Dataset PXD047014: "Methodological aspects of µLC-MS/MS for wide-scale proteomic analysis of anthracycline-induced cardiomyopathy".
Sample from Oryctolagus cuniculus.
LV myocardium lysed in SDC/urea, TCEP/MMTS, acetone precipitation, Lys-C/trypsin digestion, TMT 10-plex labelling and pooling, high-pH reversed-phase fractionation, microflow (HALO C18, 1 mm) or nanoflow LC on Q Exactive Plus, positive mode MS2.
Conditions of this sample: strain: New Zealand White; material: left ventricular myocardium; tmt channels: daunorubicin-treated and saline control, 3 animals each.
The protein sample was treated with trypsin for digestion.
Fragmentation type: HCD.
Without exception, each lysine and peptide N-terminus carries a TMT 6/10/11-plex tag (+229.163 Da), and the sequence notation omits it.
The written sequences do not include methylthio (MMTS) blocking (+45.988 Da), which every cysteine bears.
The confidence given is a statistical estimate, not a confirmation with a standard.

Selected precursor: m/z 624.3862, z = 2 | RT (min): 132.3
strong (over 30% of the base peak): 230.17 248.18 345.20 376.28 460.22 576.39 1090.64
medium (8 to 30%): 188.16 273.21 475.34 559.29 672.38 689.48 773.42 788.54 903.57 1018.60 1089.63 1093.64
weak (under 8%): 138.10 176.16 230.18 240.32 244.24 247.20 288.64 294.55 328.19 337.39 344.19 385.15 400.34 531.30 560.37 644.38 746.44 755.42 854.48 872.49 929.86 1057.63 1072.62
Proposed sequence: N[Deamidated]DVITVK, 0.99
Modified residues: deamidation on N1
Monoisotopic mass: 1246.7538 Da
Matched intensity: 67%
Cleavages seen: 6 of 6
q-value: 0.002
Protein match: Dihydrolipoyllysine-residue succinyltransferase component of 2-oxoglutarate dehydrogenase complex, mitochondrial (DLST, G1T9T5)
Position in protein: 145-151
Protein's organism: Oryctolagus cuniculus
Measured neutral mass: 1246.758 Da
Stretches of unproven order: none
Identified fragments:
230.17	whole tag
328.19	internal DVI
345.20	b1
376.28	y1
460.22	b2
475.34	y2
531.30	a3
559.29	b3
576.39	y3
644.38	a4
672.38	b4
689.48	y4
755.42	b5-H2O
773.42	b5
788.54	y5
854.48	b6-H2O
872.49	b6
903.57	y6